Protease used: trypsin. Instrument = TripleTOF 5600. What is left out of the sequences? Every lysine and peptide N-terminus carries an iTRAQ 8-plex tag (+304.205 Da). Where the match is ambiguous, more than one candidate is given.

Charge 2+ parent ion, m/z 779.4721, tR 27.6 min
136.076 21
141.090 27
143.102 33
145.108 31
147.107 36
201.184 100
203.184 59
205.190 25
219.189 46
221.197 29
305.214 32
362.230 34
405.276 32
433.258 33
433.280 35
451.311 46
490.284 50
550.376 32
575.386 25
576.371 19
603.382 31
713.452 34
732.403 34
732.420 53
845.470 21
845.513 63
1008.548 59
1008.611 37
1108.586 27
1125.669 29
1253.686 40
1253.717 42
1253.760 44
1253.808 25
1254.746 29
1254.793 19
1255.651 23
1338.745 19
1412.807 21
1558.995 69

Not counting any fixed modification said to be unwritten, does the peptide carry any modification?
No, none.

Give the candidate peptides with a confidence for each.
1) GAGLELYVK: 99%

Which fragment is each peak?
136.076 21 imm. Y
141.090 27 n/a
143.102 33 n/a
145.108 31 n/a
147.107 36 n/a
201.184 100 n/a
203.184 59 n/a
205.190 25 n/a
219.189 46 n/a
221.197 29 n/a
305.214 32 tag ion
362.230 34 b1
405.276 32 a2
433.258 33 n/a
433.280 35 b2
451.311 46 y1
490.284 50 b3
550.376 32 y2
575.386 25 n/a
576.371 19 n/a
603.382 31 b4
713.452 34 y3
732.403 34 n/a
732.420 53 b5
845.470 21 n/a
845.513 63 b6
1008.548 59 b7
1008.611 37 n/a
1108.586 27 n/a
1125.669 29 y7
1253.686 40 n/a
1253.717 42 n/a
1253.760 44 n/a
1253.808 25 n/a
1254.746 29 n/a
1254.793 19 n/a
1255.651 23 n/a
1338.745 19 n/a
1412.807 21 n/a
1558.995 69 n/a